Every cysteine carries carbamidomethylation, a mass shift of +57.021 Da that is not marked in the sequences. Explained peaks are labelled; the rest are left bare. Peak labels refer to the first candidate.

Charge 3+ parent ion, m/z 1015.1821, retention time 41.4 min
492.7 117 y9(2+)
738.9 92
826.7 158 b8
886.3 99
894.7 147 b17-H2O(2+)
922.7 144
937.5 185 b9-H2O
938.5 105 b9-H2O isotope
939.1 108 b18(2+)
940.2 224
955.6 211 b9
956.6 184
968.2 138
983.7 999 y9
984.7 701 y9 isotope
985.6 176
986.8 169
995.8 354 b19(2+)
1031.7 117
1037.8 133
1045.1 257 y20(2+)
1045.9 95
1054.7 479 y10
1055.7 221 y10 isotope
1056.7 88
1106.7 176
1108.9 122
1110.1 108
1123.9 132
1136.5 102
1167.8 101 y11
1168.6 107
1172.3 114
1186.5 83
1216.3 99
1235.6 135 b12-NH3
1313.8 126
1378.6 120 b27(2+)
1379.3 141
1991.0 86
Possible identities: {"VSITPNDVEPAESFATM(ox)ALAPALAENVNR": 0.90}
Share of listed intensity explained: 59%; Cleavages seen: 6 of 28; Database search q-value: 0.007; From protein: Probable eukaryotic initiation factor 4A (LINF_320009100, A0A6L0XLA9); Protein positions: 122-150; Species: Leishmania infantum

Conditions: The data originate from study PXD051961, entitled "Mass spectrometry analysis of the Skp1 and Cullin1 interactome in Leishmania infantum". The sample was taken from Leishmania infantum. The sample: material: promastigote cells; genotype: 3xmyc-mCherry::SKP1 tagged; treatment: anti-myc pull-down, bait SKP1; extract: anti-myc immunoprecipitate, on-bead tryptic digest. The digesting enzyme was trypsin. Fragmentation was carried out by CID, with LTQ Orbitrap Velos as the instrument. Fragment masses are of low resolution, good to about 0.5 m/z.